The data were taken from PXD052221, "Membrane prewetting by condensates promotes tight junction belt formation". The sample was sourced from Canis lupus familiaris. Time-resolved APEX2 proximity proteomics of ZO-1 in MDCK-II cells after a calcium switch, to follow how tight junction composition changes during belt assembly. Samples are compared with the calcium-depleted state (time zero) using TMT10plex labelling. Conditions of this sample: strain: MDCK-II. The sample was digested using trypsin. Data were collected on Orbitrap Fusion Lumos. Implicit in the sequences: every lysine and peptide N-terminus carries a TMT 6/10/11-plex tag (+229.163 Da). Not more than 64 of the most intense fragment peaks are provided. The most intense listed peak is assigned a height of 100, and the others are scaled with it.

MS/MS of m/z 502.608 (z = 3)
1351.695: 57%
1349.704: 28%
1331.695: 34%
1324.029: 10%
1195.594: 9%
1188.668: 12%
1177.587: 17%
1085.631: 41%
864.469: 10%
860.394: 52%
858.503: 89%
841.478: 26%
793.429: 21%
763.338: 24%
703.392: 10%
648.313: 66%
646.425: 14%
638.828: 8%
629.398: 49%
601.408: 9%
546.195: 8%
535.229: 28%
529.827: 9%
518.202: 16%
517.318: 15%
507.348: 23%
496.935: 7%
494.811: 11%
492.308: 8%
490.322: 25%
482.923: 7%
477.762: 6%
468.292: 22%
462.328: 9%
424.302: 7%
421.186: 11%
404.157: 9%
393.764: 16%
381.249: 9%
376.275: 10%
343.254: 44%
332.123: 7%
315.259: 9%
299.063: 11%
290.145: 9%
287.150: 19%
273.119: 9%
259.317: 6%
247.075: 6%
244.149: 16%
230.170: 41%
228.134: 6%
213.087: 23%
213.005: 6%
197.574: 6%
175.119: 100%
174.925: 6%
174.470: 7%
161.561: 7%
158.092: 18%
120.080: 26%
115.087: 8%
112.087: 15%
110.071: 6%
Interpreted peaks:
112.087,immonium R-NH3
120.080,immonium F
158.092,y1-NH3
175.119,y1
213.087,int(PD)
228.134,int(LN)
230.170,cleaved tag
247.075,int(MD)
273.119,y2-NH3
290.145,y2
315.259,a1
343.254,b1
404.157,y3-NH3
421.186,y3
462.328,a2
490.322,b2
496.935,p-NH3(3+)
518.202,y4-NH3
535.229,y4
629.398,b3-NH3
646.425,b3
648.313,y5
763.338,y6
841.478,b5-NH3
858.503,b5
860.394,y7
1085.631,b7
1331.695,b9
Top hit: LFRPDLNMDR (confidence 0.99)
Monoisotopic mass: 1504.8023 Da | Cleavages seen: 9 of 9 | Residues the ladder does not order: none